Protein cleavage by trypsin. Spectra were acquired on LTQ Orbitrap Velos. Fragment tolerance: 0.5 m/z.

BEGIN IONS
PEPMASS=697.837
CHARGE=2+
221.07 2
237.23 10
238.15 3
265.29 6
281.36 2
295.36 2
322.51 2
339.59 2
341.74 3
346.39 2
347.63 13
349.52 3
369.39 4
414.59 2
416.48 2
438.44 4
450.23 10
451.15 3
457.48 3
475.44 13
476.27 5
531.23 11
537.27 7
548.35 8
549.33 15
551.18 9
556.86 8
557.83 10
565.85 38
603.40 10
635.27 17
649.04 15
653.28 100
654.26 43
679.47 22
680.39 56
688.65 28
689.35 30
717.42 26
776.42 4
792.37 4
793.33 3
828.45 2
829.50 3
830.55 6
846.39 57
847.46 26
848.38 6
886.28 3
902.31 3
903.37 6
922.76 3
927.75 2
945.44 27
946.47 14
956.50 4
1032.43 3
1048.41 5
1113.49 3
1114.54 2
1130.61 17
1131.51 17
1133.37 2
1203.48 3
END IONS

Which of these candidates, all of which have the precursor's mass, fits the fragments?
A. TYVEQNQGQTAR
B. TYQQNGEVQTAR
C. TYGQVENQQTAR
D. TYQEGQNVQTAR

Option C.

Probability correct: 99%
What each peak is: a2 237.23 | b2 265.29 | b4 450.23 | b4+i 451.15 | y4 475.44 | y4+i 476.27 | b5-H2O 531.23 | y9^2 537.27 | b5 549.33 | y10-H2O^2 556.86 | y10^2 565.85 | y5 603.40 | precursor-H2O^2 688.65 | y6 717.42 | b7 792.37 | b7+i 793.33 | y7-H2O 828.45 | y7-NH3 829.50 | y7 846.39 | y7+i 847.46 | b8-NH3 903.37 | y8 945.44 | y8+i 946.47 | b9 1048.41 | y10-NH3 1113.49 | y10-NH3+i 1114.54 | y10 1130.61